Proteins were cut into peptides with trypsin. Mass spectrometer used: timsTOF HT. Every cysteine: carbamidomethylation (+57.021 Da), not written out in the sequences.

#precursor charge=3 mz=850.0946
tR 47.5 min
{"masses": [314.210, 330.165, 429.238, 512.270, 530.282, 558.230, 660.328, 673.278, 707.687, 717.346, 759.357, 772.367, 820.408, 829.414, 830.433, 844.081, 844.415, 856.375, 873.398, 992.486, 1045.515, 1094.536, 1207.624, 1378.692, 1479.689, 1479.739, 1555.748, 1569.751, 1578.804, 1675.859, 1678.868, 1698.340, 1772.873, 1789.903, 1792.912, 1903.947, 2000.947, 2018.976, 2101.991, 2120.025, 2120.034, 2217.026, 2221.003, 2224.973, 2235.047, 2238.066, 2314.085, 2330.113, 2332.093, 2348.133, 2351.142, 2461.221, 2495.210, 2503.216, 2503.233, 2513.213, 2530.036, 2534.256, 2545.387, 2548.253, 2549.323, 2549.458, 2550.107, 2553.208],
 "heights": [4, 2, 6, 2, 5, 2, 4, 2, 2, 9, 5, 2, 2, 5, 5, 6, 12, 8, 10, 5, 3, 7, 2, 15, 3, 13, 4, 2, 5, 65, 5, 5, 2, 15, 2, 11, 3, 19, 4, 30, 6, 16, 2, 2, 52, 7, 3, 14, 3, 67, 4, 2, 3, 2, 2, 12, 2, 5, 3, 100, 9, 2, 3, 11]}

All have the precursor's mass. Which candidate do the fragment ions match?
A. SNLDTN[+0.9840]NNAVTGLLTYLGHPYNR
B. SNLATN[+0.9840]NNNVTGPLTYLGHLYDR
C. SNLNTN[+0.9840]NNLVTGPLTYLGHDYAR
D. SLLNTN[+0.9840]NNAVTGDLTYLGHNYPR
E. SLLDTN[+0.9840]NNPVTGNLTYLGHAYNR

E - SLLDTN[+0.9840]NNPVTGNLTYLGHAYNR.

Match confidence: very likely, 85%
Also possible: SLLDTNN[+0.9840]NPVTGNLTYLGHAYNR (long shot, 15%)
Fragment matches (best match):
ion	m/z
b(3)+	314.210
internal-LDT	330.165
b(4)+	429.238
b(5)-H2O+	512.270
b(5)+	530.282
y(5)+	660.328
y(6)+	717.346
b(7)+	759.357
y(7)+	830.433
precursor-H2O+++	844.081
precursor-NH3+++	844.415
b(8)-NH3+	856.375
b(8)+	873.398
y(9)+	1094.536
y(10)+	1207.624
y(12)+	1378.692
y(13)+	1479.739
y(14)+	1578.804
y(15)+	1675.859
y(16)-NH3+	1772.873
y(16)+	1789.903
y(17)+	1903.947
y(18)-H2O+	2000.947
y(18)+	2018.976
y(19)+	2120.025
y(20)-H2O+	2217.026
y(20)+	2235.047
y(21)-H2O+	2330.113
y(21)+	2348.133
y(22)+	2461.221
precursor+	2548.253